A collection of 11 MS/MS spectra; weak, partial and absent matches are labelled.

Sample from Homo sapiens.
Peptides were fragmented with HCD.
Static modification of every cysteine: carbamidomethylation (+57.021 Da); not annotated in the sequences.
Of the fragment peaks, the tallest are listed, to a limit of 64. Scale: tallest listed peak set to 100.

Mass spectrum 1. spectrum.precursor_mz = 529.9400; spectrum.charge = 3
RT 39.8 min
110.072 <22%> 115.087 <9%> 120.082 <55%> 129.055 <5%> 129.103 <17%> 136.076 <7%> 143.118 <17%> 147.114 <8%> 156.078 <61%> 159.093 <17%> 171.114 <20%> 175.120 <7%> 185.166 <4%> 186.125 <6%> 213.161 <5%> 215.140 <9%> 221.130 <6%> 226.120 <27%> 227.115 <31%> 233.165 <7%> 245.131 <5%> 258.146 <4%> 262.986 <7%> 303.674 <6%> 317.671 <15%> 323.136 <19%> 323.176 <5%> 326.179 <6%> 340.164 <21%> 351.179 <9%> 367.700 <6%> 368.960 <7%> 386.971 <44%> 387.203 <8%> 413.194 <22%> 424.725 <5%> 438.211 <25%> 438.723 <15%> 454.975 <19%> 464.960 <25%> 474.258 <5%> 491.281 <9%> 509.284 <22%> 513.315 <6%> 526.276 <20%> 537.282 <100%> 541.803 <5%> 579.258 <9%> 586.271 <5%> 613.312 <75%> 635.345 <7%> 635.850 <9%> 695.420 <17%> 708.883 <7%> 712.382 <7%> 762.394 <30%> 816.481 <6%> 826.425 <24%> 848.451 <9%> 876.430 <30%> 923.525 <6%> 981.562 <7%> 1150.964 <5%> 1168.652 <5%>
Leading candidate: SVHGGVPQNVSLWAH
Confidence in the match: confident
Close rivals: none found
Fragment ions: 156.078 is y1+; 227.115 is y2+; 413.194 is y3+; 526.276 is y4+; 613.312 is y5+; 712.382 is y6+; 826.425 is y7+; 438.211 is b5+; 537.282 is b6+; 317.671 is b7++; 762.394 is b8+; 876.430 is b9+; 438.723 is b9++; 509.284 is a6+; 226.120 is internal PQ; 340.164 is internal PQN; 351.179 is internal VHGG; 387.203 is internal SLW; 110.072 is immonium H; 159.093 is immonium W

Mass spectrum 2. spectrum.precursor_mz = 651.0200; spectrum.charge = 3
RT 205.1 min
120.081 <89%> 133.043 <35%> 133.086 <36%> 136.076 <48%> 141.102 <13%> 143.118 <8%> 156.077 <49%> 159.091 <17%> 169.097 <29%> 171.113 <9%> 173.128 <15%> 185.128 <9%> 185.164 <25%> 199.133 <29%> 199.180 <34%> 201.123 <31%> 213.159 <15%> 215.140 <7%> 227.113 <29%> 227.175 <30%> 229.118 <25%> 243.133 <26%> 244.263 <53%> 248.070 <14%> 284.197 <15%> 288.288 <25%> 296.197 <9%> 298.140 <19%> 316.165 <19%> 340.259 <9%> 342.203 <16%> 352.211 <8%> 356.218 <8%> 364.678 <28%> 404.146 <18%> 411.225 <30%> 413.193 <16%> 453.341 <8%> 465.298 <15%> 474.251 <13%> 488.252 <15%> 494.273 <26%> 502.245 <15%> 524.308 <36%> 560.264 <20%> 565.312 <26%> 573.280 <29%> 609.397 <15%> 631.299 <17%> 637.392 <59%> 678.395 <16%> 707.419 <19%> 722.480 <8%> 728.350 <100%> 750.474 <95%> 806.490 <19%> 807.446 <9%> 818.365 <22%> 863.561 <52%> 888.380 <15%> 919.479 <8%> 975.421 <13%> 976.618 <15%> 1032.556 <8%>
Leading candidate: LPAELLLLLSCPAFWAH
Confidence in the match: confident
Close rivals: none found
Fragment ions: 156.077 is y1+; 227.113 is y2+; 413.193 is y3+; 560.264 is y4+; 631.299 is y5+; 728.350 is y6+; 364.678 is y6++; 888.380 is y7+; 975.421 is y8+; 919.479 is y16++; 411.225 is b4+; 524.308 is b5+; 637.392 is b6+; 750.474 is b7+; 863.561 is b8+; 609.397 is a6+; 722.480 is a7+; 141.102 is internal PA-CO; 169.097 is internal PA; 173.128 is internal LS-CO; 199.180 is internal LL-CO; 201.123 is internal LS; 215.140 is internal EL-CO; 227.175 is internal LL; 243.133 is internal EL; 248.070 is internal SC; 298.140 is internal PAE; 316.165 is internal PAF; 340.259 is internal LLL; 356.218 is internal ELL; 453.341 is internal LLLL; 502.245 is internal PAFW; 573.280 is internal PAFWA; 120.081 is immonium F; 133.043 is immonium C(cam); 159.091 is immonium W

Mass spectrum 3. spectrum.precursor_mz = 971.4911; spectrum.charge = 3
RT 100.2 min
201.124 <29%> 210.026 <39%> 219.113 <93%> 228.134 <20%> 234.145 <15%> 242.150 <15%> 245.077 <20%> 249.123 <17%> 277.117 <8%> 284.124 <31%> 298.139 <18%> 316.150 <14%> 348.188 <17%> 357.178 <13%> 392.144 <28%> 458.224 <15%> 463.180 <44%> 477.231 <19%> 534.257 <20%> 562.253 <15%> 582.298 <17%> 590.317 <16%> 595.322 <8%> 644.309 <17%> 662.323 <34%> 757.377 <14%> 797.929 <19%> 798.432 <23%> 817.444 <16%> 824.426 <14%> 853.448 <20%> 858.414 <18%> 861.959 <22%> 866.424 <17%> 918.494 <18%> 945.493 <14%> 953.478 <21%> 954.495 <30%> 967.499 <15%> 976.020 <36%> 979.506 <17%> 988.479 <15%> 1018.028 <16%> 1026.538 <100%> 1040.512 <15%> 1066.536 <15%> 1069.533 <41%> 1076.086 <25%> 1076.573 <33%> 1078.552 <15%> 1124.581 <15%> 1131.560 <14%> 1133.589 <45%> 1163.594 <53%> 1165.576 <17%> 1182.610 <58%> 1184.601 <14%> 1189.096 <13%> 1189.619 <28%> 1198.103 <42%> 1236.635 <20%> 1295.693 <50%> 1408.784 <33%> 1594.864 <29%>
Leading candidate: [+43.0058]-EKAFENVTDLQWLILDHNLLENSK
Confidence in the match: leaning
Close rivals: EK[+43.0058]AFENVTDLQWLILDHNLLENSK (doubtful)
The doubt is over which residue is modified.
Fragment ions, taking the likeliest candidate: 234.145 is y2+; 348.188 is y3+; 477.231 is y4+; 590.317 is y5+; 817.444 is y7+; 954.495 is y8+; 1069.533 is y9+; 1182.610 is y10+; 1295.693 is y11+; 1408.784 is y12+; 1594.864 is y13+; 797.929 is y13++; 861.959 is y14++; 918.494 is y15++; 976.020 is y16++; 1026.538 is y17++; 1076.086 is y18++; 1165.576 is y10-NH3+; 853.448 is y14-NH3++; 967.499 is y16-NH3++; 1018.028 is y17-NH3++; 1124.581 is y19-NH3++; 1189.096 is y20-NH3++; 284.124 is b2-NH3+; 201.124 is internal VT; 219.113 is internal AF; 228.134 is internal NL; 242.150 is internal LQ; 249.123 is internal FE-CO; 277.117 is internal FE; 298.139 is internal VTD-H2O; 316.150 is internal VTD; 357.178 is internal DLQ; 458.224 is internal TDLQ; 798.432 is y13++ M+1

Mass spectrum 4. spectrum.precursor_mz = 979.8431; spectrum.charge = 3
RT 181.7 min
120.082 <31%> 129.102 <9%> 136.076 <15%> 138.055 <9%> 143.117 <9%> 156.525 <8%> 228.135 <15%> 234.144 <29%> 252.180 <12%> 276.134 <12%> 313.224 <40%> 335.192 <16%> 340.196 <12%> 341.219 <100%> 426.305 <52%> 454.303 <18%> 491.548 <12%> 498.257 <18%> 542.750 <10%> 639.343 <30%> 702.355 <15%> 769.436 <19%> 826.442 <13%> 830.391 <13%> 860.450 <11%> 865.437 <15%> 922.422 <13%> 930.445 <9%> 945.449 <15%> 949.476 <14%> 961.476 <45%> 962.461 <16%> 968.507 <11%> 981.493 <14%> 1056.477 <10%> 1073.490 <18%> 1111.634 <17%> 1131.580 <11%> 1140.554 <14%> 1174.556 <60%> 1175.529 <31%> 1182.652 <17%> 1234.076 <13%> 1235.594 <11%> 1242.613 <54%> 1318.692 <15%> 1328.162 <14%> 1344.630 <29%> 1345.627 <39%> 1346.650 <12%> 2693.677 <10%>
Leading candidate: IGIGLPEPNKDAIFQGLTQDQGFYTSK
Confidence in the match: fairly confident
Close rivals: none found
Fragment ions: 234.144 is y2+; 335.192 is y3+; 498.257 is y4+; 702.355 is y6+; 830.391 is y7+; 945.449 is y8+; 1073.490 is y9+; 1174.556 is y10+; 1344.630 is y12+; 1242.613 is y22++; 341.219 is b4+; 454.303 is b5+; 129.102 is y1-H2O+; 1056.477 is y9-NH3+; 1234.076 is y22-NH3++; 143.117 is a2+; 313.224 is a4+; 426.305 is a5+; 228.135 is internal GIG; 276.134 is internal FQ; 340.196 is internal PNK; 639.343 is internal PNKDAI; 120.082 is immonium F; 136.076 is immonium Y; 1345.627 is y12+ M+1

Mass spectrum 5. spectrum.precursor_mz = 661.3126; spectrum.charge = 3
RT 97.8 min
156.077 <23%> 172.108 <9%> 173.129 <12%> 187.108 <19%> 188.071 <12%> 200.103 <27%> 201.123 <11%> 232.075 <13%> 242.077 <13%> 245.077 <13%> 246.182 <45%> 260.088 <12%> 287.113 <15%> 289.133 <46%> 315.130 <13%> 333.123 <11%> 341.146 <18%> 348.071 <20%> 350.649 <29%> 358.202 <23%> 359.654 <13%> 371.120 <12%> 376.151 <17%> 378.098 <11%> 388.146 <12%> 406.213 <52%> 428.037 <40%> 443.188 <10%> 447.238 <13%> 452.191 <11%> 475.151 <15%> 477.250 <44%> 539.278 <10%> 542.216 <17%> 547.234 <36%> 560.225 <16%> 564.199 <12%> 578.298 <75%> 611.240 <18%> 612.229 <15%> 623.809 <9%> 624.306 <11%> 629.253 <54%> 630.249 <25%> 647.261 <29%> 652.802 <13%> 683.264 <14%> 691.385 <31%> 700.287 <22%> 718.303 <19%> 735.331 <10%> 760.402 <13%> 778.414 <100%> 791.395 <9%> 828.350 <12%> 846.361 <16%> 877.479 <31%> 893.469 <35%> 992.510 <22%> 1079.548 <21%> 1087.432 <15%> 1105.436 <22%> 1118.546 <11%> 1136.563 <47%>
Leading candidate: QAASSDSAQGSDVSLTACKV
Confidence in the match: confident
Close rivals: none found
Fragment ions: 246.182 is y2+; 406.213 is y3+; 477.250 is y4+; 578.298 is y5+; 691.385 is y6+; 778.414 is y7+; 877.479 is y8+; 992.510 is y9+; 1079.548 is y10+; 1136.563 is y11+; 200.103 is b2+; 647.261 is b7+; 718.303 is b8+; 846.361 is b9+; 1105.436 is b12+; 760.402 is y7-H2O+; 1118.546 is y11-H2O+; 623.809 is y12-H2O++; 624.306 is y12-NH3++; 341.146 is b4-NH3+; 542.216 is b6-H2O+; 629.253 is b7-H2O+; 700.287 is b8-H2O+; 828.350 is b9-H2O+; 1087.432 is b12-H2O+; 172.108 is a2+; 173.129 is internal SL-CO; 187.108 is internal VS; 201.123 is internal SL; 232.075 is internal AC; 242.077 is internal GSD-H2O; 260.088 is internal GSD; 289.133 is internal CK; 333.123 is internal TAC; 388.146 is internal QGSD

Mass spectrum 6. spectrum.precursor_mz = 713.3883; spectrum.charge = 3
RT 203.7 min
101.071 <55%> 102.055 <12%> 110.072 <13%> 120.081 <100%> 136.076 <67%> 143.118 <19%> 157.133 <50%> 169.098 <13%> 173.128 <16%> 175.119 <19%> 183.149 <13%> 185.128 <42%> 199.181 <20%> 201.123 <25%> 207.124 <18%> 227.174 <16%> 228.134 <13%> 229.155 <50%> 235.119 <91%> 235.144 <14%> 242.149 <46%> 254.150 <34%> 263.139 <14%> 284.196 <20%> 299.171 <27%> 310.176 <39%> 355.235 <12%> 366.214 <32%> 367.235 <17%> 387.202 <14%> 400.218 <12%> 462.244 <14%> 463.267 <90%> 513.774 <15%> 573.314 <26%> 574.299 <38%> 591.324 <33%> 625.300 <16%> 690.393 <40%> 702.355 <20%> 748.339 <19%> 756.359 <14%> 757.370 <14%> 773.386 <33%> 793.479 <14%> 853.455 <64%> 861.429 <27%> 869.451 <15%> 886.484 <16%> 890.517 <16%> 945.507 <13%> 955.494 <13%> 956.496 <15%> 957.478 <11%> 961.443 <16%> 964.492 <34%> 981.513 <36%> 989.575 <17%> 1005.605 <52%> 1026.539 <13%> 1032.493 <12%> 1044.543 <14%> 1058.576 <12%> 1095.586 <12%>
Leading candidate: ALNFQQAISALQYVQPHPL
Confidence in the match: confident
Close rivals: none found
Fragment ions: 229.155 is y2+; 366.214 is y3+; 463.267 is y4+; 591.324 is y5+; 690.393 is y6+; 853.455 is y7+; 981.513 is y8+; 185.128 is b2+; 299.171 is b3+; 574.299 is b5+; 702.355 is b6+; 773.386 is b7+; 886.484 is b8+; 1044.543 is b10+; 955.494 is b17++; 964.492 is y8-NH3+; 756.359 is b7-NH3+; 869.451 is b8-NH3+; 956.496 is b9-NH3+; 1026.539 is b10-H2O+; 157.133 is a2+; 173.128 is internal IS-CO; 201.123 is internal IS; 207.124 is internal PH-CO; 228.134 is internal LN; 235.119 is internal PH; 235.144 is internal YV-CO; 242.149 is internal LQ; 263.139 is internal YV; 400.218 is internal QAIS; 462.244 is internal VQPH; 101.071 is immonium Q; 110.072 is immonium H; 120.081 is immonium F; 136.076 is immonium Y

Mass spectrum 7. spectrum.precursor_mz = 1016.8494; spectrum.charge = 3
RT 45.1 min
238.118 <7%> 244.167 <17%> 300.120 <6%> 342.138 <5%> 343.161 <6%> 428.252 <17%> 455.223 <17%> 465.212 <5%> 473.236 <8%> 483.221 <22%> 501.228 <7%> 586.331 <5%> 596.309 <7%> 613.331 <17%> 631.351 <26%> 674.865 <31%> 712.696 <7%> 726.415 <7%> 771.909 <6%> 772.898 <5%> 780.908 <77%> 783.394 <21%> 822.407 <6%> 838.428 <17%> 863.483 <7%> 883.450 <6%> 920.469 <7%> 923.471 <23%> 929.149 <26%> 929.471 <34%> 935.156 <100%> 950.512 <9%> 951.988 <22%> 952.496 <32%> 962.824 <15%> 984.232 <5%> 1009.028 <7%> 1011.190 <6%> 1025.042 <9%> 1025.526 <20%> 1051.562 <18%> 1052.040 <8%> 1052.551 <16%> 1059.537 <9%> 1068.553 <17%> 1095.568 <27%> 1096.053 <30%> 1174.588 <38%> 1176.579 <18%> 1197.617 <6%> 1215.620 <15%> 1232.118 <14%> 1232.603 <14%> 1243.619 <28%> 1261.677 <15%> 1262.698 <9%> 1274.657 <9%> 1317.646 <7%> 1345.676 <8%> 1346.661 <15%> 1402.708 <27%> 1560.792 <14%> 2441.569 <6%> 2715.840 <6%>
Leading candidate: SGTPGTSGTLSSLGGLDPDSPITSHLGQPSPK
Confidence in the match: confident
Close rivals: none found
Fragment ions: 244.167 is y2+; 428.252 is y4+; 613.331 is y6+; 726.415 is y7+; 863.483 is y8+; 950.512 is y9+; 1051.562 is y10+; 1261.677 is y12+; 631.351 is y12++; 674.865 is y13++; 1560.792 is y15+; 780.908 is y15++; 838.428 is y16++; 923.471 is y18++; 951.988 is y19++; 1052.040 is y21++; 1095.568 is y22++; 1274.657 is y26++; 343.161 is b4+; 501.228 is b6+; 596.309 is y6-NH3+; 771.909 is y15-H2O++; 483.221 is b6-H2O+; 473.236 is a6+; 300.120 is internal PDS; 952.496 is y19++ M+1; 1052.551 is y21++ M+1

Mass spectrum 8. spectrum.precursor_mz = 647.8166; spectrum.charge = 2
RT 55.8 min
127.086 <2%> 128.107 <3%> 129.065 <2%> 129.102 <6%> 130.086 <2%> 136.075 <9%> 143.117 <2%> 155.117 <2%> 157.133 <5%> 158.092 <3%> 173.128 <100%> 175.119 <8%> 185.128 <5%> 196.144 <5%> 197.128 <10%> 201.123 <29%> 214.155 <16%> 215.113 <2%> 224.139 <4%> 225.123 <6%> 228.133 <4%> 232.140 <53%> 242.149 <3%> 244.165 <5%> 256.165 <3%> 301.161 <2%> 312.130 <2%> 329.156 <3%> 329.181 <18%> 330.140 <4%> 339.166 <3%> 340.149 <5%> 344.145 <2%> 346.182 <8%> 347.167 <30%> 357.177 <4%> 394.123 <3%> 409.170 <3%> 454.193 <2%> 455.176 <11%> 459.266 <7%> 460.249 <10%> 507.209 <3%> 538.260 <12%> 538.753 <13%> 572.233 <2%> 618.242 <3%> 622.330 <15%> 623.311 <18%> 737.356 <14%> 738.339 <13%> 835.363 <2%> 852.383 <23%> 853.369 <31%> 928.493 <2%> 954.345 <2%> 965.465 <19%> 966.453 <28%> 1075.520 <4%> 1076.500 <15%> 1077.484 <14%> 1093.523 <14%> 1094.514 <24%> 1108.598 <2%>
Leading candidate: TVQLDDYLN[+0.9840]GR
Confidence in the match: confident
Close rivals: none found
Fragment ions: 175.119 is y1+; 232.140 is y2+; 347.167 is y3+; 460.249 is y4+; 623.311 is y5+; 738.339 is y6+; 853.369 is y7+; 966.453 is y8+; 1094.514 is y9+; 201.123 is b2+; 329.181 is b3+; 158.092 is y1-NH3+; 215.113 is y2-NH3+; 329.156 is y3-H2O+; 330.140 is y3-NH3+; 835.363 is y7-H2O+; 1076.500 is y9-H2O+; 1077.484 is y9-NH3+; 538.753 is y9-H2O++; 173.128 is a2+; 214.155 is internal QL-CO; 228.133 is internal VQ; 242.149 is internal QL; 344.145 is internal LDD; 357.177 is internal QLD; 394.123 is internal DDY; 507.209 is internal LDDY; 136.075 is immonium Y

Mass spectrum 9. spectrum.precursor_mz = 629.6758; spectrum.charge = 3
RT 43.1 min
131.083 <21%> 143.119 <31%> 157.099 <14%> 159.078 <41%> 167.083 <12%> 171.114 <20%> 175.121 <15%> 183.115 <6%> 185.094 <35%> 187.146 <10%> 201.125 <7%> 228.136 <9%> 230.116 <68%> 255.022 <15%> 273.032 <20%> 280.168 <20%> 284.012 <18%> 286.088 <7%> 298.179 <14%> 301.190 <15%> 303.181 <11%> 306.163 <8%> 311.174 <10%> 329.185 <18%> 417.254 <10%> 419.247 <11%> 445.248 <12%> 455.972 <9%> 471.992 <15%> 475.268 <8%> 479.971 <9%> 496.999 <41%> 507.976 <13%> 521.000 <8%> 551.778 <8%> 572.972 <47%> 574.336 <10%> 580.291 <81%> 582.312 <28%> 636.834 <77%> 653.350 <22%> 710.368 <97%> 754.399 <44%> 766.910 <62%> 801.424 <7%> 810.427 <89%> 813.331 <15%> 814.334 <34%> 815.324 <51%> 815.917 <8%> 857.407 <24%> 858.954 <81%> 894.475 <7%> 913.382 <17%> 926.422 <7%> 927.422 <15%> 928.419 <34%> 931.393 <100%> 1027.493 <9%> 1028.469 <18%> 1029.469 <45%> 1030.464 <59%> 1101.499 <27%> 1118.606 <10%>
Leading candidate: VAPSLFLGSARAAGAEEQL
Confidence in the match: fairly confident
Close rivals: none found
Fragment ions: 551.778 is y11++; 580.291 is y12++; 636.834 is y13++; 710.368 is y14++; 766.910 is y15++; 810.427 is y16++; 858.954 is y17++; 572.972 is y17+++; 894.475 is y18++; 171.114 is b2+; 801.424 is y16-H2O++; 143.119 is a2+; 280.168 is internal PSL-H2O; 298.179 is internal PSL; 329.185 is internal LGSA; 445.248 is internal PSLF

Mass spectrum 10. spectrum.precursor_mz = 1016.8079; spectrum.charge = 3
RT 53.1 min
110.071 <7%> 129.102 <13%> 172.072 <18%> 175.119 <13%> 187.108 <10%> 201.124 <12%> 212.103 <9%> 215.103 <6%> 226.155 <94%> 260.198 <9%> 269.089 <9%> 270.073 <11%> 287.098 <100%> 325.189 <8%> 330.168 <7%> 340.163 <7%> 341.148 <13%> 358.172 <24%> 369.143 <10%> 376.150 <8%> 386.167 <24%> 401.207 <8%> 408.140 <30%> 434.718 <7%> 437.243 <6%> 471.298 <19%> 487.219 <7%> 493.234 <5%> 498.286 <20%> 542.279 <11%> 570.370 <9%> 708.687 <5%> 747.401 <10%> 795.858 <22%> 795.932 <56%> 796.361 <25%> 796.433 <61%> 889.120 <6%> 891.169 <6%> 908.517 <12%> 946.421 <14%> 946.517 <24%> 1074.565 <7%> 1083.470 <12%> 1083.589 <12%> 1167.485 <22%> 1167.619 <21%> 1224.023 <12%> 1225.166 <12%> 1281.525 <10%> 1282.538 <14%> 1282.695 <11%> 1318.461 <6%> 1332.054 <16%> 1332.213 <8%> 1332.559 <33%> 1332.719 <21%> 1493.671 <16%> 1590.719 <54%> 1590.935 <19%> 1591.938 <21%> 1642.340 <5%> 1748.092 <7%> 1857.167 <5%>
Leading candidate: GNDVTDIADDGCPKPPEIAHGYVEHSVR
Confidence in the match: fairly confident
Close rivals: none found
Fragment ions: 175.119 is y1+; 172.072 is b2+; 287.098 is b3+; 386.167 is b4+; 487.219 is b5+; 269.089 is b3-H2O+; 270.073 is b3-NH3+; 369.143 is b4-NH3+; 358.172 is a4+; 330.168 is internal TDI; 401.207 is internal TDIA; 437.243 is internal PPEI; 110.071 is immonium H

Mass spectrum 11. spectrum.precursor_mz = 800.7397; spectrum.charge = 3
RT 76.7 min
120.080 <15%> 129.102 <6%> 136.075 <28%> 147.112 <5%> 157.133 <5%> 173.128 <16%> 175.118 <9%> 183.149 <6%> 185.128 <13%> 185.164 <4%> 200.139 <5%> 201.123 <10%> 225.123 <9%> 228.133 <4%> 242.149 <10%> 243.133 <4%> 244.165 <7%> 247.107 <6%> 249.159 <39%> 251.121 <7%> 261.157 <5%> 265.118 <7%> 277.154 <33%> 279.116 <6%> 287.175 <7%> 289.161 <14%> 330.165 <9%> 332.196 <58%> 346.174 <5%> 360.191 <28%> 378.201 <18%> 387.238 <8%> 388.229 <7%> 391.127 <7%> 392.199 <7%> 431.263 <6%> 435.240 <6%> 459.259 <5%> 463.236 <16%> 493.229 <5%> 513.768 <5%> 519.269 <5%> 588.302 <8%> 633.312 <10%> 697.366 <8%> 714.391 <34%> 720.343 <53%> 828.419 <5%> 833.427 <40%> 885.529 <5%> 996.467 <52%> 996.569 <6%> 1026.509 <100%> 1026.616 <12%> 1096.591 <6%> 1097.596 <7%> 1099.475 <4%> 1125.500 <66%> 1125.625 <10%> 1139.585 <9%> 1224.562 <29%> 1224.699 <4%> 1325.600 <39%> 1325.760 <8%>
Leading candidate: QHKYNKLYTVEYLSNMVGGR
Confidence in the match: fairly confident
Close rivals: none found
Fragment ions: 175.118 is y1+; 289.161 is y3+; 388.229 is y4+; 519.269 is y5+; 633.312 is y6+; 720.343 is y7+; 833.427 is y8+; 136.075 is immonium Y